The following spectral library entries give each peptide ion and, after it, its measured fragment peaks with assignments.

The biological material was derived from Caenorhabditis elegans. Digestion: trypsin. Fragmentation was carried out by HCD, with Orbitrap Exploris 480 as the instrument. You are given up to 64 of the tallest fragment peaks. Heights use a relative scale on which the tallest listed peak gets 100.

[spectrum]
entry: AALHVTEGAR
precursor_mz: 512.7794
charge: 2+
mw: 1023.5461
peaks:
120.080 [9]
129.101 [6]
133.060 [13]
136.075 [5]
143.081 [11] = b2
158.091 [5] = y1-NH3
159.076 [5]
164.081 [3]
166.060 [4]
173.127 [55] = internal-VT-CO
175.118 [16] = y1
201.122 [11] = internal-VT
209.139 [9] = internal-HV-CO
211.144 [3]
214.154 [3]
223.154 [7] = internal-LH-CO
225.097 [3]
234.122 [3]
235.118 [3]
237.133 [13] = internal-HV
246.154 [3] = y2
251.149 [14] = internal-LH
256.165 [3] = b3
276.064 [3]
286.148 [2] = y3-NH3
303.176 [15] = y3
322.186 [3] = internal-ALH
350.220 [4]
365.227 [18] = a4
376.195 [6] = y7-H2O(2+)
385.199 [100] = y7(2+)
393.222 [28] = b4
432.217 [8] = y4
435.268 [2]
441.740 [26] = y8(2+)
464.297 [6] = a5
465.749 [5]
477.259 [12] = y9(2+)
492.292 [11] = b5
495.260 [3]
503.774 [4] = prec-H2O(2+)
509.267 [4]
533.265 [78] = y5
566.313 [2]
584.335 [3]
604.267 [2]
614.323 [2] = y6-H2O
620.824 [4]
621.327 [5]
632.332 [95] = y6
652.360 [4]
656.311 [4]
664.375 [2]
705.315 [6]
731.401 [3]
769.391 [51] = y7
779.394 [2] = b8
792.432 [8]
793.436 [10]
823.399 [5]
824.409 [28]
882.474 [9] = y8
1016.524 [2]
1017.526 [3]
Confidence: 0.99

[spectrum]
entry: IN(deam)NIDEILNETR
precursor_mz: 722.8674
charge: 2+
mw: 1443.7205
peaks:
120.080 [16]
129.102 [25]
130.085 [8]
136.074 [16]
143.116 [9]
147.111 [12]
171.111 [6]
173.127 [7]
175.118 [36] = y1
178.466 [5]
183.112 [8]
183.148 [9]
199.105 [10]
200.138 [5] = internal-NI-CO
228.132 [11] = internal-NI
229.115 [18] = b2
230.076 [41] = internal-N(deam)N
263.103 [19]
274.153 [7]
274.186 [72]
276.163 [17] = y2
298.137 [8]
315.164 [11] = a3
320.123 [8]
325.146 [10] = b3-H2O
333.457 [6]
343.160 [46] = b3
358.154 [6] = internal-IDE
372.119 [8]
405.204 [10] = y3
428.245 [17]
449.171 [6]
458.184 [8] = internal-N(deam)NID
474.264 [10]
486.743 [5]
519.246 [23] = y4
632.332 [47] = y5
666.338 [7]
683.282 [7] = b6-NH3
686.414 [7]
704.345 [6]
705.335 [9]
713.859 [7] = prec-H2O(2+)
714.873 [8]
745.416 [36] = y6
846.418 [14]
856.431 [8] = y7-H2O
866.424 [6]
874.454 [41] = y7
932.358 [6]
962.463 [7]
972.456 [7] = y8-NH3
989.486 [100] = y8
1102.560 [41] = y9
1145.621 [8]
1174.581 [8]
1216.599 [17] = y10
1331.633 [48] = y11
Confidence: 0.99

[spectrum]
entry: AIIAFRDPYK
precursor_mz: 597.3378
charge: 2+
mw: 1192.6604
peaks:
120.080 [13] = Imm-F
129.102 [13] = y1-H2O
130.086 [17] = y1-NH3
136.076 [14] = Imm-Y
147.112 [50] = y1
157.133 [98] = a2
174.803 [11]
185.128 [58] = b2
233.128 [21]
292.374 [11]
298.212 [19] = b3
310.175 [18] = y2
407.226 [89] = y3
479.676 [13]
505.277 [21] = y8(2+)
505.779 [22] = y8(2+) M+1
603.321 [33]
787.441 [100] = b7
825.421 [22] = y6
826.436 [14]
863.446 [15]
896.456 [79] = y7
1009.538 [95] = y8
1047.569 [15]
1051.200 [16]
Confidence: 0.99

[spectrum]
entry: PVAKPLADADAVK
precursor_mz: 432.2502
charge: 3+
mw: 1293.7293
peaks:
120.080 [17]
129.101 [65] = y1-H2O
130.086 [15] = y1-NH3
136.075 [4]
143.117 [3]
147.112 [22] = y1
159.091 [2]
169.114 [2]
169.133 [35] = a2
175.117 [4]
183.148 [6]
185.164 [54]
187.070 [3]
197.128 [13] = b2
200.138 [15]
204.133 [3]
211.143 [3]
213.158 [26]
233.162 [7]
246.180 [5] = y2
247.159 [3] = b5(2+)
249.122 [5]
258.107 [3] = internal-ADA
261.158 [3]
268.164 [4] = b3
277.116 [6]
289.703 [14]
302.097 [2] = internal-DAD
303.701 [3] = b6(2+)
317.217 [9] = y3
319.161 [2]
323.686 [2]
325.222 [7]
326.652 [6]
373.133 [3] = internal-ADAD
376.191 [29]
382.279 [3]
396.260 [4] = b4
396.731 [3] = b8(2+)
397.209 [4]
444.169 [3]
450.241 [15] = y9(2+)
487.221 [2]
489.763 [15] = b10(2+)
503.281 [7] = y5
505.233 [29]
514.289 [7] = y10(2+)
532.271 [4]
549.807 [3] = y11(2+)
583.270 [4] = internal-PLADAD
599.341 [6] = y12(2+)
618.307 [11] = y6
635.269 [2]
646.360 [3]
652.301 [100]
689.343 [18] = y7
753.378 [3]
765.385 [16]
782.397 [5]
802.426 [6] = y8
881.468 [3] = y9-H2O
899.479 [34] = y9
978.522 [4] = b10
1049.558 [4] = b11
Confidence: 0.99

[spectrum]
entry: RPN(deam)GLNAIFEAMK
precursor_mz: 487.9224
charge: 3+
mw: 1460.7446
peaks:
120.080 [52] = Imm-F
129.101 [31] = y1-H2O
130.087 [14] = y1-NH3
136.074 [17]
147.113 [42] = y1
157.133 [17]
159.090 [21]
187.143 [58]
278.153 [18] = y2
348.153 [31] = internal-FEA
349.192 [29] = y3
362.687 [19] = b7(2+)
396.723 [22]
426.208 [36] = b4
478.233 [20] = y4
539.298 [29] = b5
596.489 [19]
625.301 [100] = y5
653.334 [52] = b6
696.372 [23]
724.373 [74] = b7
725.367 [24]
738.386 [34] = y6
Confidence: 0.95